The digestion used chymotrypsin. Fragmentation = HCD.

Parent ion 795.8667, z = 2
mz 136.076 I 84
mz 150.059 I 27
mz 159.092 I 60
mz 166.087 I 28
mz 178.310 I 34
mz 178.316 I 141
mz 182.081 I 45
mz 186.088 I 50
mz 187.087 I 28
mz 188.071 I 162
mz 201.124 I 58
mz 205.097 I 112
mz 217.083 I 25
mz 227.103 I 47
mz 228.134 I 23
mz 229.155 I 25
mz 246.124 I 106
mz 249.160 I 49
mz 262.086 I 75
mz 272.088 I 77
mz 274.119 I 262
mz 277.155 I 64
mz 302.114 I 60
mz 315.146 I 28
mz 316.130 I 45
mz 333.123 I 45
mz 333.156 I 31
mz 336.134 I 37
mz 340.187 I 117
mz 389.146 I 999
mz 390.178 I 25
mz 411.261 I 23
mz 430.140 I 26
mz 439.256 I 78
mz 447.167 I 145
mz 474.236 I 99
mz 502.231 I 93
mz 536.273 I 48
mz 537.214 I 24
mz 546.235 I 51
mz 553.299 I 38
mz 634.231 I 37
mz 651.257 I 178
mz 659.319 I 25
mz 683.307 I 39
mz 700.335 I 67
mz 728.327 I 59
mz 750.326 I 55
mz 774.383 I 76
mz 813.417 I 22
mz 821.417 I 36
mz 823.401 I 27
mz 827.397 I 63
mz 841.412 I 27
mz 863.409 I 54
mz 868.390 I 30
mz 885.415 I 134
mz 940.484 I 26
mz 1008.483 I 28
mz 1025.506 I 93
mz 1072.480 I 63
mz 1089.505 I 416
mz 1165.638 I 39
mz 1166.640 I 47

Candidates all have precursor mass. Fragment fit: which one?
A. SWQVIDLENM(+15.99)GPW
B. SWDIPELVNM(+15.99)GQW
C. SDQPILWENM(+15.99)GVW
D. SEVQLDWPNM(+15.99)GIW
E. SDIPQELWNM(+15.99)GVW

SWDIPELVNM(+15.99)GQW, labeled B.

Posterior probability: 99%
Assigned peaks:
mz,ion
389.146,b3
1089.505,y9
274.119,b2
651.257,y5
447.167,int. NM(+15.99)GQ
340.187,int. IPE
205.097,y1
246.124,a2
474.236,a4
1025.506,y9-64
502.231,b4
439.256,int. PELV
262.086,int. NM(+15.99)
700.335,a6
1072.480,y9-17
302.114,int. WD
159.092,immonium W
728.327,b6
750.326,y6
863.409,y7
186.088,int. GQ
227.103,int. PE
316.130,y2-17
333.123,int. M(+15.99)GQ
553.299,int. PELVN
634.231,y5-17
333.156,y2
315.146,y2-18
187.087,y1-18
823.401,b7-18
841.412,b7
940.484,b8
390.178,y3
537.214,y4
813.417,a7